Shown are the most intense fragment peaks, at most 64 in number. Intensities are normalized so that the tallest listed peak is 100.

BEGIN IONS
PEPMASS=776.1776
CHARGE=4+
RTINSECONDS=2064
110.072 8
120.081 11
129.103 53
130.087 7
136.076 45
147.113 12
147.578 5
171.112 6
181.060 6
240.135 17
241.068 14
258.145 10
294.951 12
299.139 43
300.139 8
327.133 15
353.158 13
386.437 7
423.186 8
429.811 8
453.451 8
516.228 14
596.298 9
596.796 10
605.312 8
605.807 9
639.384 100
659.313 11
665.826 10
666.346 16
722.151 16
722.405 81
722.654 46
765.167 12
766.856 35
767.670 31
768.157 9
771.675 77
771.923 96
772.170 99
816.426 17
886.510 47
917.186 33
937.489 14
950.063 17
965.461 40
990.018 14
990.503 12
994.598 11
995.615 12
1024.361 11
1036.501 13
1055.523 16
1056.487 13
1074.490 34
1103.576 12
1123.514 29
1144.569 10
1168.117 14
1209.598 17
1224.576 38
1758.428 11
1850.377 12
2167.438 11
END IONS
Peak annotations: 639.38 [y6]; 772.17 [precursor-NH3 4+ 13C2]; 771.92 [precursor-NH3 4+ 13C]; 722.41 [y25 4+ 13C]; 771.68 [precursor-NH3 4+]; 129.10 [y1-H2O]; 722.65 [y25 4+ 13C2]; 136.08 [immonium Y]; 1074.49 [b9]; 816.43 [b14 2+]; 950.06 [y17 2+]; 722.15 [y25 4+]; 990.02 [b17 2+]; 353.16 [b3]; 1056.49 [b9-H2O]; 147.11 [y1]; 1103.58 [b19 2+]; 994.60 [y9]; 258.15 [y2-NH3]; 110.07 [immonium H]; 130.09 [y1-NH3]
Best hit: TNHYQTTVEKKSLTIYAQVQKPGPLQK picked at isotope +1
Posterior probability: 0.90
Molecular formula: C139H226N38O42; Calculated mass: 3099.6717 Da; Share of listed intensity explained: 53%; Precursor neutral mass: 3100.681 Da (M+1 peak); Stretches of unproven order: T1-N2, Y4-E9, K11-T14, I15-A17, Q20-K21, P22-Q26

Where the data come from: The sample material stems from Homo sapiens. Protease: trypsin. The experiment used HCD for fragmentation.